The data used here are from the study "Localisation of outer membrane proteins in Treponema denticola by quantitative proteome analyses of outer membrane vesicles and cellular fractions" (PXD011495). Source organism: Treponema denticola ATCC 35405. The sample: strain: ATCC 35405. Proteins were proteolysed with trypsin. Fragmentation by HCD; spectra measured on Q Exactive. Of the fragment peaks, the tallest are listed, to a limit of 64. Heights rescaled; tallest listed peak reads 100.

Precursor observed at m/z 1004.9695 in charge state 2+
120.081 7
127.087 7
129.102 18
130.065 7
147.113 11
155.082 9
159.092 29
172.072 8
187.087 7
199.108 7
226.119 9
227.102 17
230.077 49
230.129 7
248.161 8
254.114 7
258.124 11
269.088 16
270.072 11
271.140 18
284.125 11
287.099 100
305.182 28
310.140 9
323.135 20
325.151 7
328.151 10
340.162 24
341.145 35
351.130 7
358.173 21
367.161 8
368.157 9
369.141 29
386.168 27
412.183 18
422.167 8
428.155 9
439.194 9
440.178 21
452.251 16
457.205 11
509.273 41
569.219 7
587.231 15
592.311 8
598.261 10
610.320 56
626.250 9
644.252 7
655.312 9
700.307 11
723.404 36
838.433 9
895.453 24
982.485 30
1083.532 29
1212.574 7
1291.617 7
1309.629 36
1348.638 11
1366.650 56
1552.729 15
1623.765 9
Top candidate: DNGVAWGPETSGDITGFGTK
Confidence: very high, 98%
Mods: none; Molecular formula: C87H129N23O32; Intensity explained: 83%; Protein's organism: Treponema denticola
Interpreted peaks: 120.081 F immonium | 127.087 GP-CO internal | 129.102 y1-H2O | 147.113 y1 | 155.082 GP internal | 159.092 W immonium | 172.072 NG internal | 199.108 PE-CO internal | 227.102 PE internal | 230.077 b2 | 230.129 AW-CO internal | 248.161 y2 | 258.124 AW internal | 269.088 b3-H2O | 270.072 b3-NH3 | 271.140 NGV internal | 284.125 GPE internal | 287.099 b3 | 305.182 y3 | 310.140 PET-H2O internal | 328.151 PET internal | 358.173 a4 | 368.157 b4-H2O | 369.141 b4-NH3 | 386.168 b4 | 439.194 b5-H2O | 440.178 b5-NH3 | 452.251 y4 | 457.205 b5 | 509.273 y5 | 587.231 PETSGD internal | 592.311 y6-H2O | 610.320 y6 | 655.312 y13^2+ | 700.307 b7 | 723.404 y7 | 838.433 y8 | 895.453 y9 | 982.485 y10 | 1083.532 y11 | 1212.574 y12 | 1291.617 y13-H2O | 1309.629 y13 | 1348.638 y14-H2O | 1366.650 y14 | 1552.729 y15 | 1623.765 y16